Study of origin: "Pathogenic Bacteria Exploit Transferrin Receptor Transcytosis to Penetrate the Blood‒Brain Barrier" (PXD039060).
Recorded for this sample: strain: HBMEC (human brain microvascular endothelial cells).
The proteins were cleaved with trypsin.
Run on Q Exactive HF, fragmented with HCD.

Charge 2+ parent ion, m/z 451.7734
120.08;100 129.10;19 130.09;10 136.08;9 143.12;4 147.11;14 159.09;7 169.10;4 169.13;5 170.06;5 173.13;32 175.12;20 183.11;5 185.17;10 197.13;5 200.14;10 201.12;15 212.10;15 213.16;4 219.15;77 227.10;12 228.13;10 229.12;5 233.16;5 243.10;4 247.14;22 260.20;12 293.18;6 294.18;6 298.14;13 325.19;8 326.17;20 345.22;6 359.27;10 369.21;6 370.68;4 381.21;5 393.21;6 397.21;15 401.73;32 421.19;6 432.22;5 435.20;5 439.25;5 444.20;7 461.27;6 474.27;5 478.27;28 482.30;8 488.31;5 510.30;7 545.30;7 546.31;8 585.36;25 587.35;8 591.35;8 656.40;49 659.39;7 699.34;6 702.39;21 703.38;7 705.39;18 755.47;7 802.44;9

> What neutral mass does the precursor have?
901.532 Da. Working: subtract the proton mass 1.00728 from the m/z, then multiply by 2.

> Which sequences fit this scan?
FVAPEVLK, secure, 99%

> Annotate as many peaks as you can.
120.08 imm F; 129.10 y1-18; 130.09 y1-17; 147.11 y1; 219.15 a2; 247.14 b2; 260.20 y2; 293.18 y5^2; 298.14 internal-APE; 326.17 internal-PEV; 359.27 y3; 397.21 internal-VAPE; 439.25 internal-PEVL; 488.31 y4; 585.36 y5; 656.40 y6; 755.47 y7

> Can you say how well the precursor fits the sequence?
Since the calculated m/z is 451.7709, the error works out to +5.5 ppm.